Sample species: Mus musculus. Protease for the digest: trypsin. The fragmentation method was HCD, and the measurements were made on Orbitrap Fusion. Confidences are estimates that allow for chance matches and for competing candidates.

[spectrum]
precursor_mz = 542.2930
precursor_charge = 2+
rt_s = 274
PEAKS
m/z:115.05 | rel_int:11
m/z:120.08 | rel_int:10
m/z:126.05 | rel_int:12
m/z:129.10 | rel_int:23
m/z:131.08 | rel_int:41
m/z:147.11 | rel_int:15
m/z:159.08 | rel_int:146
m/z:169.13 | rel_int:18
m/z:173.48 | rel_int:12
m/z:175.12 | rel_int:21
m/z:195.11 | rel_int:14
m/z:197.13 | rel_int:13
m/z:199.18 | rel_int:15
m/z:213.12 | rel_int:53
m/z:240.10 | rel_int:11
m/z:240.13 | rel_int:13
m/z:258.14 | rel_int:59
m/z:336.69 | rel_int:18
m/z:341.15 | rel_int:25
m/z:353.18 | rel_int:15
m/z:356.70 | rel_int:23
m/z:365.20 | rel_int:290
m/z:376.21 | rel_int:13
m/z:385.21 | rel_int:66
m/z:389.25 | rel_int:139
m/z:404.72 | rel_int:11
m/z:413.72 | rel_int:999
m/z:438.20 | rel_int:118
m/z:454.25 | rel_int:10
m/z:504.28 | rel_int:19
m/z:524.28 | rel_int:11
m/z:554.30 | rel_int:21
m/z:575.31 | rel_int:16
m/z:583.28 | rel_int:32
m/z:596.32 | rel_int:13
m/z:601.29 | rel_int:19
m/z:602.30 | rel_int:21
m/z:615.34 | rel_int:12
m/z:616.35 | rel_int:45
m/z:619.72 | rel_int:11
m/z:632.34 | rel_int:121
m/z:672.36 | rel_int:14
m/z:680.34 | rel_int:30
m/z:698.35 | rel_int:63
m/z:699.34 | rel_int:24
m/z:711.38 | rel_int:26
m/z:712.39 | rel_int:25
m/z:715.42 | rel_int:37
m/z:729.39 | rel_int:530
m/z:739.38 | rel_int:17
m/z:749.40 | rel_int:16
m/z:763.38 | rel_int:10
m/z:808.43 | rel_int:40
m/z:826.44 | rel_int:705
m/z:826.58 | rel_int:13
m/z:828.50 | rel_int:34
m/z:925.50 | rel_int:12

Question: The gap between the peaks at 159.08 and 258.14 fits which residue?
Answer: Spacing 99.06 -> valine (V), residue mass 99.07.

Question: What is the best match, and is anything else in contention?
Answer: SAVPPGADK[GG]K
Estimated confidence: confident, 99%

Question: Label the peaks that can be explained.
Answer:
413.72	y7^2
826.44	y7
729.39	y6
365.20	y6^2
159.08	b2
389.25	y2
632.34	y5
438.20	PPGAD internal
258.14	b3
131.08	a2
808.43	y7-H2O
583.28	PGADK[GG] internal
680.34	PPGADK[GG] internal
711.38	y6-H2O
341.15	PGAD internal
129.10	y1-H2O
504.28	y3
169.13	VP-CO internal
575.31	y4
147.11	y1
195.11	PP internal
240.13	b3-H2O
197.13	VP internal
925.50	y8
404.72	y7-H2O^2
454.25	y8-H2O^2

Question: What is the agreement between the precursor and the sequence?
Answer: That is an error of -0.5 ppm, since the calculated m/z is 542.2933.

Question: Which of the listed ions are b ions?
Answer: b2 and b3.

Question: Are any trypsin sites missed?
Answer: No missed cleavages.

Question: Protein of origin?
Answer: Small ribosomal subunit protein eS10 (Rps10, P63325), residues 130 to 139; the same sequence is also encoded elsewhere (other genes: 1).